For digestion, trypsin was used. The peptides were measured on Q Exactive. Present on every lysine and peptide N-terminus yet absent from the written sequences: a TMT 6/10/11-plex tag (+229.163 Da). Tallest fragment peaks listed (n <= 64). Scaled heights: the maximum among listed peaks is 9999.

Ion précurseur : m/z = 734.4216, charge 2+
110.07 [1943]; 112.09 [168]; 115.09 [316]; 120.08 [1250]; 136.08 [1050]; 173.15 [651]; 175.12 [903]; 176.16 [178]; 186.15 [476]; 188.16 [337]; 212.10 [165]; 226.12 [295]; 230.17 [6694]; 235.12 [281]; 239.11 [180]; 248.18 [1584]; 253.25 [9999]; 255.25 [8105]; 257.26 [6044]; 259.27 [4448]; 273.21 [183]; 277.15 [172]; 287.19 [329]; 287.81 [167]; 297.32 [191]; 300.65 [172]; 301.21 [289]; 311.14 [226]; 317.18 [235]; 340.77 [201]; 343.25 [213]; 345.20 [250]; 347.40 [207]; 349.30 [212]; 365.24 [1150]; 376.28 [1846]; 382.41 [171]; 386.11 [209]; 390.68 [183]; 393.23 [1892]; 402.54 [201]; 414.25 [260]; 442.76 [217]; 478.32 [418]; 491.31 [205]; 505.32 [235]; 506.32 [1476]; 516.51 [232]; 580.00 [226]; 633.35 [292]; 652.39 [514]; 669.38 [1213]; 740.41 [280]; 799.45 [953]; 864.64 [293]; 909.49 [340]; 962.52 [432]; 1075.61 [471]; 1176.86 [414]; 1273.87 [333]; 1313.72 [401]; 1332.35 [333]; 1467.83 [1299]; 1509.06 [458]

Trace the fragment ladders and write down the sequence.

Taking the precursor at m/z 734.4216 with its charge of 2+, we get a neutral mass of 1466.829 Da.

y ions in order from the C-terminus, measured from water plus a proton (19.018):
y1 376.28: +357.26 = K(+229.16)
y2 505.32: +129.04 = E
y3 652.39: +147.07 = F
y4 799.45: +147.06 = F
y5 962.52: +163.07 = Y
y6 1075.61: +113.09 = L/I
MH+ exceeds the last y ion by 392.23, corresponding to Y with the terminal +229.16

b series, N-terminal residue first, counted from a proton (1.007):
b1 393.23: +392.22 = Y with the terminal +229.16
b2 506.32: +113.09 = L/I
b3 669.38: +163.06 = Y

With a calculated mass of 1466.822 Da, YLYFFEK is the matched peptide. Note that the steps do not separate L from I.

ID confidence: 0.99
Labelled peaks: 120.08 immonium F, 136.08 immonium Y, 230.17 tag ion, 365.24 a1, 376.28 y1, 393.23 b1, 478.32 a2, 505.32 y2, 506.32 b2, 652.39 y3, 669.38 b3, 799.45 y4, 962.52 y5, 1075.61 y6, 1467.83 prec